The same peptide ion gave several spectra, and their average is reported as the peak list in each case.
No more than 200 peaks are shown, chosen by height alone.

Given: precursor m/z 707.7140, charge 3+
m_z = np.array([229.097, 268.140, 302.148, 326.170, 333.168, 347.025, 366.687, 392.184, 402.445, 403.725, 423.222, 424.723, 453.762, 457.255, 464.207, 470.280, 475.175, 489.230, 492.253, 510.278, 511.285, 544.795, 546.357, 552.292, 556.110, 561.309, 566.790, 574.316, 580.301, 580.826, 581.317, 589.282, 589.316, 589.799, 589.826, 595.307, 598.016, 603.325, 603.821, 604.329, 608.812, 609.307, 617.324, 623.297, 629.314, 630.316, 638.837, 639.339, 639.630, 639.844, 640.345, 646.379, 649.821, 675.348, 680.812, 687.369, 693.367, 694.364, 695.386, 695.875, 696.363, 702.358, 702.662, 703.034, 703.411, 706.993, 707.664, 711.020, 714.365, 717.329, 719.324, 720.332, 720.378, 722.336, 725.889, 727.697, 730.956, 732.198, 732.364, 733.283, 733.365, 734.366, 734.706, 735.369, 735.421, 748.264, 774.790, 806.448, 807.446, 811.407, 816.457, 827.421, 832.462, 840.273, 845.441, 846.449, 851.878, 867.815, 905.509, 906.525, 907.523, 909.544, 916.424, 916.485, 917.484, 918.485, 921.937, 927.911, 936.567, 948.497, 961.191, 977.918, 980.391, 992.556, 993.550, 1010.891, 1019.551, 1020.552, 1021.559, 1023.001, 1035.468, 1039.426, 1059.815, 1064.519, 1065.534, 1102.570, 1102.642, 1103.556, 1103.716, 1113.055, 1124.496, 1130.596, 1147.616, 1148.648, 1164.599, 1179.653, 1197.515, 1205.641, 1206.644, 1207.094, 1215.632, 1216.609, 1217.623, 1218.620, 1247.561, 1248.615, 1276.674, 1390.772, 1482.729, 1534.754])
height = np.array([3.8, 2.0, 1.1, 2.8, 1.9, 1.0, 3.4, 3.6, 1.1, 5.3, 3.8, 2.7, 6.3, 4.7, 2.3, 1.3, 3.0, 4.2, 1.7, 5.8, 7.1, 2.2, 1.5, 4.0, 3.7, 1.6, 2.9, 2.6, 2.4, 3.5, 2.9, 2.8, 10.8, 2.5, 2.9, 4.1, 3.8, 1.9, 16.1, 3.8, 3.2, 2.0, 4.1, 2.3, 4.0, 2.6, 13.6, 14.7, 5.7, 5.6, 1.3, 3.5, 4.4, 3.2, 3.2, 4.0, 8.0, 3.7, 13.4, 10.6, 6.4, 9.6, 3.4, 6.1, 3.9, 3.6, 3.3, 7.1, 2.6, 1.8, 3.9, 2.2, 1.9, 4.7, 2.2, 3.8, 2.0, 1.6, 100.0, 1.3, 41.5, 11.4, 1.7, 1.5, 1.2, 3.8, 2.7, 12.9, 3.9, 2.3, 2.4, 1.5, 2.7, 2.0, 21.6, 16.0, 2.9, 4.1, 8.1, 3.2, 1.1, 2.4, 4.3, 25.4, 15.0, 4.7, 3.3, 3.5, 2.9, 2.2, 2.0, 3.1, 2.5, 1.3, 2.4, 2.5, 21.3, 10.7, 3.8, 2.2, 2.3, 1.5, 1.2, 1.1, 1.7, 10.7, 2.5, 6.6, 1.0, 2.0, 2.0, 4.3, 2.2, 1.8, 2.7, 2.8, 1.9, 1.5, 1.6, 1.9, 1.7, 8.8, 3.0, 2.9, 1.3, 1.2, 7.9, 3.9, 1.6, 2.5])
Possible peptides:
1) RPPGEGVLVNWALPMLTDR: 0.90
PTMs: none; Formula: C95H153N27O26S; Monoisotopic mass: 2120.1201 Da; Bond coverage: 7 of 18
Identified fragments: 732.36 is y(6); 366.69 is y(6)++; 845.44 is y(7); 423.22 is y(7)++; 916.49 is y(8); 1102.57 is y(9); 1216.61 is y(10); 608.81 is y(10)++; 693.37 is b(7); 806.45 is b(8); 403.73 is b(8)++; 905.51 is b(9); 1019.55 is b(10); 510.28 is b(10)++; 1205.64 is b(11); 603.33 is b(11)++; 1276.67 is b(12); 638.84 is b(12)++; 695.39 is b(13)++; 714.37 is y(6)-H2O; 827.42 is y(7)-H2O; 649.82 is y(11)-NH3++; 675.35 is b(7)-H2O; 229.10 is int(PM); 609.31 is y(10)++ M+1; 639.34 is b(12)++ M+1; 639.84 is b(12)++ M+2; 640.35 is b(12)++ M+3; 694.36 is b(7) M+1; 733.37 is y(6) M+1; 734.37 is y(6) M+2; 735.37 is y(6) M+3; 807.45 is b(8) M+1; 846.45 is y(7) M+1; 906.53 is b(9) M+1; 907.52 is b(9) M+2; 917.48 is y(8) M+1; 918.49 is y(8) M+2; 1020.55 is b(10) M+1; 1021.56 is b(10) M+2; 1103.56 is y(9) M+1; 1206.64 is b(11) M+1; 1217.62 is y(10) M+1; 1218.62 is y(10) M+2

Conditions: The sample was taken from Zea mays. Fragmentation method: CID.